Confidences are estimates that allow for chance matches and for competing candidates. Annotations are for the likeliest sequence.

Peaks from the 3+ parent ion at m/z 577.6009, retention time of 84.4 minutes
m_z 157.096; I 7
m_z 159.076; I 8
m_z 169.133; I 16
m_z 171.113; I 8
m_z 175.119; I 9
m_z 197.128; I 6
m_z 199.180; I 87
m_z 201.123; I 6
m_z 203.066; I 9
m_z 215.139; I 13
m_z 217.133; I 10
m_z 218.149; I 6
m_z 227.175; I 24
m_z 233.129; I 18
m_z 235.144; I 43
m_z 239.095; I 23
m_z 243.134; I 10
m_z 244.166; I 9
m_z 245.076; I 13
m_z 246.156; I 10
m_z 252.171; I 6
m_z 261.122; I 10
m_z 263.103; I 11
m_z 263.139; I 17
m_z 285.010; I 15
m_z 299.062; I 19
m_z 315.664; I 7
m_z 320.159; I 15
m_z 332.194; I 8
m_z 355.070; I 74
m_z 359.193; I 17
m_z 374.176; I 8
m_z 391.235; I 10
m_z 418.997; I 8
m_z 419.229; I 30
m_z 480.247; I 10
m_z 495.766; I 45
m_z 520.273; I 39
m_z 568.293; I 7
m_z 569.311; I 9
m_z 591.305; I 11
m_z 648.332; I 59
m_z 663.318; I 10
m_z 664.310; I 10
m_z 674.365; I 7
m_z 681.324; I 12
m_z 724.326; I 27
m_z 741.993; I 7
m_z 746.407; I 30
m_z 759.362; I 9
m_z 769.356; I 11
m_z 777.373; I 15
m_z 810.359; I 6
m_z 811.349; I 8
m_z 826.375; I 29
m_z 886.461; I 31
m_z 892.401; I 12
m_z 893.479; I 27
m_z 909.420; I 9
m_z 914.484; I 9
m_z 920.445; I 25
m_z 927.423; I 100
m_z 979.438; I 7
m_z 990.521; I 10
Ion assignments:
y2: 218.149
y3: 332.194
y5: 520.273
y6: 591.305
y7: 648.332
y8: 777.373
y9: 892.401
y10: 979.438
b2: 263.139
b3: 320.159
b4: 419.229
b6: 681.324
y2-NH3: 201.123
y7-H2O²⁺: 315.664
y8-H2O: 759.362
b6-H2O: 663.318
a2: 235.144
a4: 391.235
Suggested sequence: YVGVFDASDEGATSNAK, confident
Theoretical neutral mass: 1729.7795 Da | Error: +0.8 ppm | Explained intensity: 27% | Backbone bonds with an ion: 12 of 16 | Protein match: Porin (aq_1862, O67714) | Residues: 188-204 | Protein's organism: Aquifex aeolicus | Termini: one end was not made by the enzyme | Residues whose order the peaks leave open: Y1-V2, F5-D6, T13-S14, A16-K17

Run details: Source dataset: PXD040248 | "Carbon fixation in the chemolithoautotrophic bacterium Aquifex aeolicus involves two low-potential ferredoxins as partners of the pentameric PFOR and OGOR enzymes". The sample was obtained from Aquifex aeolicus. The digest was prepared with trypsin. The instrument was Q Exactive, and the fragmentation method was HCD.